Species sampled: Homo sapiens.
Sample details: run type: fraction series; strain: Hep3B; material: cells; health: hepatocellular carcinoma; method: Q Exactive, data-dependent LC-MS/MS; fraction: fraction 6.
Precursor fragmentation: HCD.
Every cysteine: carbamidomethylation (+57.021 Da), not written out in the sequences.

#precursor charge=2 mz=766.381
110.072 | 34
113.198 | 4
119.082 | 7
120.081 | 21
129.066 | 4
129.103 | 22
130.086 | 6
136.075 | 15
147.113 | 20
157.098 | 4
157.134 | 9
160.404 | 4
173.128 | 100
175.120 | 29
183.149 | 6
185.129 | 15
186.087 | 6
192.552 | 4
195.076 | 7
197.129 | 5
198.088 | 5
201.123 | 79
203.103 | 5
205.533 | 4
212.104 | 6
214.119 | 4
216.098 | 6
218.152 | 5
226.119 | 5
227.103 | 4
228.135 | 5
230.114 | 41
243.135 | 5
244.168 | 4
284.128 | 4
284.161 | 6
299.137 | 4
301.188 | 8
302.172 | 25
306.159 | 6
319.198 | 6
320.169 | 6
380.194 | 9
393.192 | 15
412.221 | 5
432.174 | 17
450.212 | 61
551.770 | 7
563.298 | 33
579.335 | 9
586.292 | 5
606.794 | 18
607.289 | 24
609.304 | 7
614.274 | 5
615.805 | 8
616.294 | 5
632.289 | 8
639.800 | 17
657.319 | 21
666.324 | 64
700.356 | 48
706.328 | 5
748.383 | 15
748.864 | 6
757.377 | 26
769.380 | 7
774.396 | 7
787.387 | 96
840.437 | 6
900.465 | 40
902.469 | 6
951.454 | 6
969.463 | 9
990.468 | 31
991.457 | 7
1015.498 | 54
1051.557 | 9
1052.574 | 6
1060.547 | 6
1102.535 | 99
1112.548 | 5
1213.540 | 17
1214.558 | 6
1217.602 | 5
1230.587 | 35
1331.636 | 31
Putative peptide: SLTQSDISHIGSMR
Assignment confidence: confident, 99%
Competing matches: none
Modifications: none | Molecular formula: C62H106N20O23S | Theoretical neutral mass: 1530.7460 Da | Share of listed intensity explained: 72% | Bond coverage: 12 of 13 | Neutral mass: 1530.747 Da | Stretches of unproven order: S1-L2
Annotated peaks: 175.120: y(1), 306.159: y(2), 393.192: y(3), 450.212: y(4), 563.298: y(5), 700.356: y(6), 787.387: y(7), 900.465: y(8), 1015.498: y(9), 1102.535: y(10), 551.770: y(10)^2+, 1230.587: y(11), 615.805: y(11)^2+, 1331.636: y(12), 666.324: y(12)^2+, 201.123: b(2), 302.172: b(3), 632.289: b(6), 969.463: b(9), 769.380: y(7)-18, 606.794: y(11)-18^2+, 607.289: y(11)-17^2+, 657.319: y(12)-18^2+, 284.161: b(3)-18, 412.221: b(4)-18, 614.274: b(6)-18, 951.454: b(9)-18, 173.128: a(2), 757.377: prec-18^2+, 198.088: int. QS-18, 212.104: int. TQ-18, 216.098: int. QS, 230.114: int. TQ, 432.174: int. TQSD, 110.072: immonium H